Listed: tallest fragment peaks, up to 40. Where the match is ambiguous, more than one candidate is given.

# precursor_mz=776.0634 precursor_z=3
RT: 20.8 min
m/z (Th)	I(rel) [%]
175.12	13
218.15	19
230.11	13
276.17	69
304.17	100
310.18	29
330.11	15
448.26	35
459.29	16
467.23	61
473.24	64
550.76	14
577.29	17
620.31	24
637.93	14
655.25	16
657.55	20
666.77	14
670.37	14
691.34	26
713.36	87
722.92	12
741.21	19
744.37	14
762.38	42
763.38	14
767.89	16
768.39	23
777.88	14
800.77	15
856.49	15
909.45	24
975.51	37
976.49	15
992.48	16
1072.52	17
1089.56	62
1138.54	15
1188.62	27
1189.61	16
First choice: KTC[+57.0215]TTVAFTQVNSEDK[+57.0215]GALAK (20%) / KTC[+57.0215]TTVAFTQVNSED[+57.0215]KGALAK (10%) / KTC[+57.0215]TTVAFTQVNSE[+57.0215]DKGALAK (10%) / anything else (60%)
The site of the modification is ambiguous.
Measured neutral mass: 2325.168 Da
Assigned peaks for the leading candidate: 1089.56 is y10, 762.38 is b7, 975.51 is y9, 1188.62 is y11, 691.34 is b6, 909.45 is b8, 218.15 is y2, 1072.52 is y10-NH3, 459.29 is y5, 992.48 is b9-H2O, 1138.54 is b10, 744.37 is b7-H2O

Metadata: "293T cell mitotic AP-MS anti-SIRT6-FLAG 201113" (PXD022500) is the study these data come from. Sample source (organism): Homo sapiens. Paclitaxel-arrested 293T cells lysed, anti-FLAG immunoprecipitation, SDS-PAGE, in-gel tryptic digestion; nano-LC C18 120 min gradient, Q Exactive HF-X DDA, ion trap CID MS/MS; Sequest HT/Proteome Discoverer and SAINT scoring. Sample conditions: strain: HEK293T; material: cells; treatment: paclitaxel (mitotic arrest); time: mitosis; medium: DMEM with 10% fetal bovine serum; extract: anti-FLAG immunoprecipitation, in-gel digest. The sample was digested using trypsin. Fragmentation technique: HCD.